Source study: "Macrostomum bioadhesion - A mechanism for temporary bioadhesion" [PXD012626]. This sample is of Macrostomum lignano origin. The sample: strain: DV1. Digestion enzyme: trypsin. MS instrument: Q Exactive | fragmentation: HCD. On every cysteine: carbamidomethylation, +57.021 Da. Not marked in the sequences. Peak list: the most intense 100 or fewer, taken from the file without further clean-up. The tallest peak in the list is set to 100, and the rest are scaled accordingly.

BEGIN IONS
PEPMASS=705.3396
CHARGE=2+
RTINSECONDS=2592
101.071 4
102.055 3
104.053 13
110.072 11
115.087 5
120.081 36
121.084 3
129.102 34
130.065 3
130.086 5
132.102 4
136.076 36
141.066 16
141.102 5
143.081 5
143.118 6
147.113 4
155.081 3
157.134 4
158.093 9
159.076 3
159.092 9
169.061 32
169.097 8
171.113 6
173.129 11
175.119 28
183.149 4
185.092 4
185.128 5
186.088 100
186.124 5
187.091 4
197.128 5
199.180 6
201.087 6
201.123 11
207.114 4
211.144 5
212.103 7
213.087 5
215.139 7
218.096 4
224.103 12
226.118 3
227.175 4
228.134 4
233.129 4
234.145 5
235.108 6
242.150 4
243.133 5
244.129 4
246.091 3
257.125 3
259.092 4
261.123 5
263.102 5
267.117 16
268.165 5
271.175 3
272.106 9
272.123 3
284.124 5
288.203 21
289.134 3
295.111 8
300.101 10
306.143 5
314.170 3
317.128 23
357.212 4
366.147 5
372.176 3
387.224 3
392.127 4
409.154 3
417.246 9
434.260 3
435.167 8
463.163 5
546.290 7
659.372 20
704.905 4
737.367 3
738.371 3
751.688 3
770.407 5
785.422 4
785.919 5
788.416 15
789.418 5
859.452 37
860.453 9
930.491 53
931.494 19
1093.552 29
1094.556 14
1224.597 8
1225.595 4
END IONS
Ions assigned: b2+ at 186.088, y8+ at 930.491, y7+ at 859.452, imm Y at 136.076, b2-NH3+ at 169.061, y9+ at 1093.552, y1+ at 175.119, b3+ at 317.128, y2+ at 288.203, y5+ at 659.372, y8+ isotope at 931.494, internal MY-CO at 267.117, y6+ at 788.416, y9+ isotope at 1094.556, imm M at 104.053, b3-NH3+ at 300.101, y3+ at 417.246, a2+ at 158.093, y7+ isotope at 860.453, internal MY at 295.111, y10+ at 1224.597, y4+ at 546.290, internal EL-CO at 215.139, internal AE at 201.087, internal YA at 235.108, internal EL at 243.133, b4-NH3+ at 463.163, internal AA at 143.081, internal MYA at 366.147, internal AA-CO at 115.087, y6+ isotope at 789.418, y6-H2O+ at 770.407, internal YAA at 306.143, internal NM-CO at 218.096, b2+ isotope at 187.091, internal YA-CO at 207.114, y10+ isotope at 1225.595, internal EE at 259.092, internal ELE at 372.176, a3+ at 289.134, internal NMY at 409.154, internal AAE at 272.123, imm E at 102.055, y2-NH3+ at 271.175, internal NM at 246.091, internal AEL at 314.170
Possible identities:
1. ANMYAAELEELR (very high, 99%)
Mods: none; Formula: C60H96N16O21S; Calculated mass: 1408.6657 Da; Error: -0.7 ppm; Matched intensity: 64%; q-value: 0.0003; Precursor neutral mass: 1408.665 Da; Order taken from the database: A1-N2